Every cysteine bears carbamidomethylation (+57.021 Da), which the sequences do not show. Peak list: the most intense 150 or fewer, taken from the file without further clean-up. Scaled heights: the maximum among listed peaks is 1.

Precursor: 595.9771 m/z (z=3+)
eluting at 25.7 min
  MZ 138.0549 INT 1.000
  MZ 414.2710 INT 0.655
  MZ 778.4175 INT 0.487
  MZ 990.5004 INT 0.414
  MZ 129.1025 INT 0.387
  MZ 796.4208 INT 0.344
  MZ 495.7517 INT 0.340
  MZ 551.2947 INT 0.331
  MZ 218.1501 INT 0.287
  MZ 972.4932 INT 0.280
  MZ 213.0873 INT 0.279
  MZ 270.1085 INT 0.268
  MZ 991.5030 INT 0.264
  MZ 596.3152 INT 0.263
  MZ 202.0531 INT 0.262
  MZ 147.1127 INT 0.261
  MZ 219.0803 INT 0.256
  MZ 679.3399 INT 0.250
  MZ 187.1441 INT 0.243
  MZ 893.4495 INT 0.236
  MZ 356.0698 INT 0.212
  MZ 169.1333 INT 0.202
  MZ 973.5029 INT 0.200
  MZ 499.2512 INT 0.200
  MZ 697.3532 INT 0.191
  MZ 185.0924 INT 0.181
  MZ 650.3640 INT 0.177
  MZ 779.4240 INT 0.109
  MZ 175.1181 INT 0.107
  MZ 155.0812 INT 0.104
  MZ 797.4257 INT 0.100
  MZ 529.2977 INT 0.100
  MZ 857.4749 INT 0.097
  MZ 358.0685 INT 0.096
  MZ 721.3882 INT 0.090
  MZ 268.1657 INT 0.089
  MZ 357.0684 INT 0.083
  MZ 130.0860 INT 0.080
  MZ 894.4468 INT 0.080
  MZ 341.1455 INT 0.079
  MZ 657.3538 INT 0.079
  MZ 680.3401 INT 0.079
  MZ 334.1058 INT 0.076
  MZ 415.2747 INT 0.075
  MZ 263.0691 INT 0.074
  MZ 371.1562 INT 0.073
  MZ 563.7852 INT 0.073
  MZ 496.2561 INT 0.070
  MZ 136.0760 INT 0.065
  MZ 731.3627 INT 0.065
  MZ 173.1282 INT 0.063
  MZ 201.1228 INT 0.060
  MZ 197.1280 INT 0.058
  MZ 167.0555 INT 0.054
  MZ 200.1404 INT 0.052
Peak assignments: 175.12 [y1] | 551.29 [y5] | 650.36 [y6] | 778.42 [y8] | 893.45 [y9] | 990.50 [y10] | 495.75 [y10++] | 499.25 [b5] | 697.35 [b7] | 796.42 [b8] | 972.49 [y10-H2O] | 679.34 [b7-H2O] | 270.11 [int PDG] | 341.15 [int PDGA] | 371.16 [int PSAD] | 136.08 [immonium Y] | 496.26 [y10++ iso1] | 680.34 [b7-H2O iso1] | 779.42 [y8 iso1] | 797.43 [b8 iso1] | 894.45 [y9 iso1] | 973.50 [y10-H2O iso1] | 991.50 [y10 iso1]
Best hit: KPSADPTVPDGAVGYGVR 99%
Mods: none
Monoisotopic mass: 1784.9057 Da
Precursor error: +2.1 ppm
Intensity explained: 44%
Bonds covered: 8 of 17
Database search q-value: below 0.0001
Measured neutral mass: 1784.909 Da
Stretches of unproven order: K1-D5, P6-T7, G11-A12, G14-V17

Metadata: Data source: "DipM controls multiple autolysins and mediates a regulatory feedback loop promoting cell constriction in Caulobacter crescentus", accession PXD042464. Material from Caulobacter vibrioides was analysed. Proteins were subjected to digestion with trypsin. For these measurements the instrument was Q Exactive Plus and fragmentation was done by HCD.